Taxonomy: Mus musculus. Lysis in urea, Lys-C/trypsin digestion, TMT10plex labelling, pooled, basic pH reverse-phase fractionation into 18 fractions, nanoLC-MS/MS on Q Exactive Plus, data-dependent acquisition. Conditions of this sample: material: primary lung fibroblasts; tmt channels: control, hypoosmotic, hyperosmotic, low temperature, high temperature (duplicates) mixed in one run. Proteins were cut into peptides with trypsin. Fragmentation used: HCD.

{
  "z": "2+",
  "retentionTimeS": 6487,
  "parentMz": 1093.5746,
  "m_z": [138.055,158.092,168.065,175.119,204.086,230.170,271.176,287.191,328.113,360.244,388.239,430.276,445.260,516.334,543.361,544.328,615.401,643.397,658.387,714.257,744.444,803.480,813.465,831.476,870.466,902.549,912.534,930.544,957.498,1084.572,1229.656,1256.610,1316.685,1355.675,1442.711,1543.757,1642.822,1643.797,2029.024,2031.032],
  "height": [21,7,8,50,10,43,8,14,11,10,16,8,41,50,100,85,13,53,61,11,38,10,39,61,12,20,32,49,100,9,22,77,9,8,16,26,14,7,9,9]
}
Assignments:
y1 +R	175.119
y4 +AAL	430.276
y5 +L	543.361
y6 +D	658.387
y8 +PD	870.466
y9 +S	957.498
y12 +PSD	1256.610
y13 +V	1355.675
y14 +S	1442.711
y15 +T	1543.757
y16 +V	1642.822
b1 +[TMT6plex]-G	287.191
b2 +T	388.239
b3 +G	445.260
b4 +V	544.328
b5 +V	643.397
b6 +T	744.444
b7 +S	831.476
b8 +V	930.544
b11 +PSD	1229.656
b12 +S	1316.685
b15 +PDD	1643.797
y1-NH3	158.092
y2-NH3	271.176
b7-H2O	813.465
b8-H2O	912.534
a2	360.244
a4	516.334
a5	615.401
a7	803.480
a8	902.549
p-H2O^2+	1084.572
int PDD	328.113
cleaved tag	230.170
Best hit: [TMT6plex]-GTGVVTSVPSDSPDDLAALR [99%]
Modified residues: a TMT 6/10/11-plex tag on the N-terminus
Precursor error: -3.8 ppm
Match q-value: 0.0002
Protein: Leucine--tRNA ligase, cytoplasmic (Lars1, Q8BMJ2)
Measured neutral mass: 2185.135 Da